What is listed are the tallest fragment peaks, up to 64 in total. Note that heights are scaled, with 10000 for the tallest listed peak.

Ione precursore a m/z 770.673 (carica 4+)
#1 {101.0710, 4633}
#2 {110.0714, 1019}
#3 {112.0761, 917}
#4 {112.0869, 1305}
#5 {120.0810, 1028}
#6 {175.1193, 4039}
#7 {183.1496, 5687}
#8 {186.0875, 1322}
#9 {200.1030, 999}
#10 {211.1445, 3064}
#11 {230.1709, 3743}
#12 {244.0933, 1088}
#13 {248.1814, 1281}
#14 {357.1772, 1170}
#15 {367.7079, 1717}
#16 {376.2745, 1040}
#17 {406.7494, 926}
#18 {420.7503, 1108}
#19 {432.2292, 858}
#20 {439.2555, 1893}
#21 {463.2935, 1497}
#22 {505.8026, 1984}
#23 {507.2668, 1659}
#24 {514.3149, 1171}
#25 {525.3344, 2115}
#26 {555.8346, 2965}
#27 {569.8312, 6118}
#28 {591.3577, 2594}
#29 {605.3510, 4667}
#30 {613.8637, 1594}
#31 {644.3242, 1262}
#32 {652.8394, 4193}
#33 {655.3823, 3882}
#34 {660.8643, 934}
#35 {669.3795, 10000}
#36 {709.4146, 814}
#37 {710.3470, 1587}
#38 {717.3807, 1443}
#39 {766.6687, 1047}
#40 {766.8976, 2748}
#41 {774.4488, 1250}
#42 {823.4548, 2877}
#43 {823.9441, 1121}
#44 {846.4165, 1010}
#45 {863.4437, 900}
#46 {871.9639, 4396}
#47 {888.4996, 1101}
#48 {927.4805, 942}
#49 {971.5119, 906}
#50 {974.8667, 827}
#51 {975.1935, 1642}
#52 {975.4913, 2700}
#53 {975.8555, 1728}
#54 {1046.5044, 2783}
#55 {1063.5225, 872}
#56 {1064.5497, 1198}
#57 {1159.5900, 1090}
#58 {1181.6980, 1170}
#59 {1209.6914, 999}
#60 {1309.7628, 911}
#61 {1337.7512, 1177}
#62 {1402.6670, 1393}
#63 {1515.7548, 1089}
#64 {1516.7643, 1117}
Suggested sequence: [TMT6plex]-VGRPSNIGQAQPIIDQLAEEARAFNR
P(correct): 0.99
Mods: a TMT 6/10/11-plex tag on the N-terminus | Chemical formula: C130[13C]4H220N41[15N]O41 | Calculated monoisotopic mass: 3078.6526 Da | Matched intensity: 77% | Backbone bonds with an ion: 13 of 25 | Protein: Poly(U)-binding-splicing factor PUF60 (Puf60, Q3UEB3) | Location: 207-232 | Species: Mus musculus | Observed mass: 3078.663 Da | Stretches of unproven order: V1-N6, I7-G8, P12-I13, Q16-L17, A18-E19, A21-R22, A23-N25
Interpreted peaks: {"175.1193": "y1", "507.2668": "y4", "367.7079": "y6++", "863.4437": "y7", "432.2292": "y7++", "1063.5225": "y9", "652.8394": "y11++", "710.3470": "y12++", "766.8976": "y13++", "871.9639": "y15++", "971.5119": "y17++", "420.7503": "b6++", "505.8026": "b8++", "569.8312": "b9++", "1209.6914": "b10", "605.3510": "b10++", "1337.7512": "b11", "669.3795": "b11++", "774.4488": "b13++", "888.4996": "b15++", "717.3807": "y6-NH3", "846.4165": "y7-NH3", "1046.5044": "y9-NH3", "1159.5900": "y10-NH3", "644.3242": "y11-NH3++", "1402.6670": "y12-NH3", "1515.7548": "y13-NH3", "927.4805": "y16-NH3++", "525.3344": "b3-NH3", "709.4146": "b5-NH3", "823.4548": "b6-NH3", "660.8643": "b11-NH3++", "1181.6980": "a10", "1309.7628": "a11", "183.1496": "internal PI-CO", "186.0875": "internal GQ", "200.1030": "internal QA", "211.1445": "internal PI", "244.0933": "internal DQ", "357.1772": "internal IDQ", "439.2555": "internal PIID", "101.0710": "immonium Q", "112.0869": "immonium R-NH3", "120.0810": "immonium F", "230.1709": "cleaved tag", "1516.7643": "y13-NH3 isotope"}

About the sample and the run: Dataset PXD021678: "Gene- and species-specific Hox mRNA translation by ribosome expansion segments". The sample was prepared from Mus musculus. Sample details: strain: C3H/10T1/2; material: cell lysate; extract: 4xS1m aptamer RNA pulldown, RNase A eluate. The proteins underwent trypsin digestion. The measurements used LTQ Orbitrap Elite as the mass spectrometer and HCD for fragmentation.